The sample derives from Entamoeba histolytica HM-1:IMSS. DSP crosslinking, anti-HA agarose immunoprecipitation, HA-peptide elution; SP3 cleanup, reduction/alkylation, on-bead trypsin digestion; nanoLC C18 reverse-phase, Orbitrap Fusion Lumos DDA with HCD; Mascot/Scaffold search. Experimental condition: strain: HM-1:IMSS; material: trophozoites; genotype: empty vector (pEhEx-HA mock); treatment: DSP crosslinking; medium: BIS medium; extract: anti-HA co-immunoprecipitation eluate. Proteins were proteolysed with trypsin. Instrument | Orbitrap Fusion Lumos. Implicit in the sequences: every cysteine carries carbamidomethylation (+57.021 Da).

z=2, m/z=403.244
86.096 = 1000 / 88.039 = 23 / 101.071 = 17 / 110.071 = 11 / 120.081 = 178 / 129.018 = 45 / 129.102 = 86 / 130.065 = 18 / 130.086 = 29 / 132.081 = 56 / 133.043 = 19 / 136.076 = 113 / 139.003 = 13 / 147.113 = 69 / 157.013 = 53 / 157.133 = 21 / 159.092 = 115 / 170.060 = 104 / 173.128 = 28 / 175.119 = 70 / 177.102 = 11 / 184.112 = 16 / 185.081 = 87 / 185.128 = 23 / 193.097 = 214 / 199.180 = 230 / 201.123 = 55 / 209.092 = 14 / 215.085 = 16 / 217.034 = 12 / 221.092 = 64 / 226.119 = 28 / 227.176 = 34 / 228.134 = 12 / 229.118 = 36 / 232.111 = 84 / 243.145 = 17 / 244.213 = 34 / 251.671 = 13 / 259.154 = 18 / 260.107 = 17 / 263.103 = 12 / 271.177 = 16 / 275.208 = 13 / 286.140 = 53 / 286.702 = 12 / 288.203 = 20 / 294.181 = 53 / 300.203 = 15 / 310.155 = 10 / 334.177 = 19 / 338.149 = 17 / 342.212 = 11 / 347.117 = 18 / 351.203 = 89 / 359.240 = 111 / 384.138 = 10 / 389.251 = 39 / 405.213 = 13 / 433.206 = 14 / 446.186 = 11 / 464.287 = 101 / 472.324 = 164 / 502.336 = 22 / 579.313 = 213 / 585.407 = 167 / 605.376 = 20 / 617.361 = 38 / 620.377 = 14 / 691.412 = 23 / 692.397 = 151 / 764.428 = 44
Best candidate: IIDIGFK (prob. 0.99)
Formula: C39H64N8O10
Bonds covered: 6 of 6
Species: Entamoeba histolytica
Measured neutral mass: 804.473 Da
Stretches of unproven order: none
Peak identities: 147.113 = y(1), 294.181 = y(2), 351.203 = y(3), 464.287 = y(4), 579.313 = y(5), 692.397 = y(6), 227.176 = b(2), 129.102 = y(1)-18, 130.086 = y(1)-17, 334.177 = y(3)-17, 199.180 = a(2), 201.123 = int. ID-28, 229.118 = int. ID, 286.140 = int. DIG, 433.206 = int. DIGF, 86.096 = imm L/I, 88.039 = imm D, 120.081 = imm F
Apparently also in the isolation window: WCVFDINKK (3+), giving 275.208 = y(2), 347.117 = b(2), 389.251 = y(3), 446.186 = b(3), 502.336 = y(4), 617.361 = y(5), 764.428 = y(6)